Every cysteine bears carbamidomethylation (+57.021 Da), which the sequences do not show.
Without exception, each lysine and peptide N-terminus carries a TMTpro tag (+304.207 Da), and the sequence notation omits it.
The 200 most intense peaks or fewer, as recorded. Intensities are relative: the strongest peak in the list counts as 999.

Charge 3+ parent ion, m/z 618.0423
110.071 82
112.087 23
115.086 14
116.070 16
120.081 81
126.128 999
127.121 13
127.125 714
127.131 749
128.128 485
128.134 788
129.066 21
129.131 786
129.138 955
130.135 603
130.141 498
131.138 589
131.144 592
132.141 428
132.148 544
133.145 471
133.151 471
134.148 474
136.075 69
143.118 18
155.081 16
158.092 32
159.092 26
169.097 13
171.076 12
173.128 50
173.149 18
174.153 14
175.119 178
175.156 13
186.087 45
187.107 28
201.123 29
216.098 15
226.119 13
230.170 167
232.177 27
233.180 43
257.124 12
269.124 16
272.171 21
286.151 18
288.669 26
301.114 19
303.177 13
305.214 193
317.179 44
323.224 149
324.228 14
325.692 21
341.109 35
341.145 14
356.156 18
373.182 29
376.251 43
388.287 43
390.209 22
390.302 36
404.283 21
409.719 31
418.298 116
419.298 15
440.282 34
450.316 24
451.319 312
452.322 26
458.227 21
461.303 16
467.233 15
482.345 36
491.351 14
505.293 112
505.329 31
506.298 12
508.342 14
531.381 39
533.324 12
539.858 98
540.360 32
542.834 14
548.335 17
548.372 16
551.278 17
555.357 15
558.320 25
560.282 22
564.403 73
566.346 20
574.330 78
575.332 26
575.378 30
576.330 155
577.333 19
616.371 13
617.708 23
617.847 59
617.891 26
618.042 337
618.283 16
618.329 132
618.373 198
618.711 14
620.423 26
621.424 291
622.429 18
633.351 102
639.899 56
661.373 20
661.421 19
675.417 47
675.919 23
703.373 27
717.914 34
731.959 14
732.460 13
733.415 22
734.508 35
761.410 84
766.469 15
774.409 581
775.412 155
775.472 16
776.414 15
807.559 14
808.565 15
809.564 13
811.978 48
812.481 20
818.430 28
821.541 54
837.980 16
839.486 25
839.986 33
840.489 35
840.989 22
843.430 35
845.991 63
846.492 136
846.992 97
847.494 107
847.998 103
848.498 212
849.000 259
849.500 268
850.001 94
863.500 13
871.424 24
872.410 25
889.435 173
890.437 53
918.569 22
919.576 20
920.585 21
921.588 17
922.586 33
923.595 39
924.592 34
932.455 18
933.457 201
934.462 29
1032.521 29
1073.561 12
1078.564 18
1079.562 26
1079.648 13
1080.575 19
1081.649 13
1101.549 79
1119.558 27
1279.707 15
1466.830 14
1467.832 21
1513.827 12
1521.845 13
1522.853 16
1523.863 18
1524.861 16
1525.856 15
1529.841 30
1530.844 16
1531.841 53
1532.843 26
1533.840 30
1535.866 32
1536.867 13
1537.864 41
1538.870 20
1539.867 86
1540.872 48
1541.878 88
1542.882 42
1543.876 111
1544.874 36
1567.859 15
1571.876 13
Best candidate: LLKDAEALSQR (prob. 0.99)
Precursor mass error: -1.3 ppm
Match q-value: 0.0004
Protein match: Myosin-10 (MYH10, P35580)
Residues: 1397-1407
Peak identities: 112.087 is imm. R-NH3, 126.128 is tag reporter, 127.121 is tag reporter, 127.125 is tag reporter, 127.131 is tag reporter, 128.128 is tag reporter, 128.134 is tag reporter, 129.131 is tag reporter, 129.138 is tag reporter, 130.135 is tag reporter, 130.141 is tag reporter, 131.138 is tag reporter, 131.144 is tag reporter, 132.141 is tag reporter, 132.148 is tag reporter, 133.145 is tag reporter, 133.151 is tag reporter, 134.148 is tag reporter, 158.092 is y1-NH3, 175.119 is y1, 286.151 is y2-NH3, 303.177 is y2, 305.214 is tag ion, 373.182 is y3-NH3, 390.209 is y3, 390.302 is a1, 418.298 is b1, 419.298 is b1 13C, 482.345 is b3(2+), 531.381 is b2, 539.858 is b4(2+), 540.360 is b4(2+) 13C, 574.330 is y5, 575.332 is y5 13C, 575.378 is b5(2+), 618.042 is precursor(3+), 618.373 is precursor(3+) 13C, 618.711 is precursor(3+) 13C2, 639.899 is b6(2+), 661.373 is y9(2+), 661.421 is int LKD, 675.417 is b7(2+), 675.919 is b7(2+) 13C, 703.373 is y6, 717.914 is y10(2+), 731.959 is b8(2+), 732.460 is int LKDA, 766.469 is b9-H2O(2+), 774.409 is y7, 775.412 is y7 13C, 775.472 is b9(2+), 776.414 is y7 13C2, 871.424 is y8-H2O, 872.410 is y8-NH3, 889.435 is y8, 890.437 is y8 13C

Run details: Source species: Homo sapiens. The peptides result from digestion with trypsin. Fragmentation was carried out by HCD, with Orbitrap Exploris 480 as the instrument.